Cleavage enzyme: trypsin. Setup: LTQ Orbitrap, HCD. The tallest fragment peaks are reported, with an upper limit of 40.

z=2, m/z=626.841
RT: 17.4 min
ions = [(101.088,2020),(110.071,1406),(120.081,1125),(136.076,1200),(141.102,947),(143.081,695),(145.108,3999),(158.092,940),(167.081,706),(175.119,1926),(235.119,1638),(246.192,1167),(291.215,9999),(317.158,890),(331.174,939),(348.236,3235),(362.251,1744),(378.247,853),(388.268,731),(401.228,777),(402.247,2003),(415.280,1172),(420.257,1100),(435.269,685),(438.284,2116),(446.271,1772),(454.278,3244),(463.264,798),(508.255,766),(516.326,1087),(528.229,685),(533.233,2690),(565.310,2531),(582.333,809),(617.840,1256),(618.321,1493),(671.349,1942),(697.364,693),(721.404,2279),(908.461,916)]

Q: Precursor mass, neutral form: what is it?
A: (m/z − 1.00728) × 2 = 1251.667 Da.

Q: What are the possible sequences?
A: [+144.1021]-LSPNDQYK[+144.1021] [almost certain, 99%]

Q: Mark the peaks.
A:
136.076,imm(Y)
145.108,intact tag
291.215,y1+
454.278,y2+
565.310,y3-NH3+
582.333,y3+
617.840,p-H2O++
671.349,b5+
697.364,y4+
908.461,y6+

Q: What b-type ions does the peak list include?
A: b5.

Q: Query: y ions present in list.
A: y1, y2, y3, y4 and y6.

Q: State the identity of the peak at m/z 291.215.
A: It is y1+ at m/z 291.215: the last residue (K), charge 1+.

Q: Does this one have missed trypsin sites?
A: Count: 0.